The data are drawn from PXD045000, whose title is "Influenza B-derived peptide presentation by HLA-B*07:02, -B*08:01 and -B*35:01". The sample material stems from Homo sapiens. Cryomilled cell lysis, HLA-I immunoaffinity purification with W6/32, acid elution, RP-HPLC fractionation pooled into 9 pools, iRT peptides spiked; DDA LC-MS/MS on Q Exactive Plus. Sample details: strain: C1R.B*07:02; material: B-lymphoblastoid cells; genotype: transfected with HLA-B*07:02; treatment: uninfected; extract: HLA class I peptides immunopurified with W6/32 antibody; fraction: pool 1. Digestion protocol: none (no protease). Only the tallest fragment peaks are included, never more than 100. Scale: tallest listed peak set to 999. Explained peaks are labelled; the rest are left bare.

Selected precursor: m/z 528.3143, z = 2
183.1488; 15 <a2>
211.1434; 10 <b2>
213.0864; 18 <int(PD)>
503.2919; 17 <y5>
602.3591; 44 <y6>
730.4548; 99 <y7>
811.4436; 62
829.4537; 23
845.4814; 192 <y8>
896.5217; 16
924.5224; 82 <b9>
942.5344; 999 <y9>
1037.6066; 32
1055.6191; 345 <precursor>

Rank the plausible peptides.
{"IPDKVRGSAL": 0.99}

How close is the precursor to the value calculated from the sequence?
m/z (calc) = 528.3140; error = +0.5 ppm.

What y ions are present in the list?
y5, y6, y7, y8 and y9.

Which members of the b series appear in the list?
b2 and b9.

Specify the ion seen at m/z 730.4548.
m/z 730.4548 is y7: the last 7 residues (KVRGSAL), charge 1+.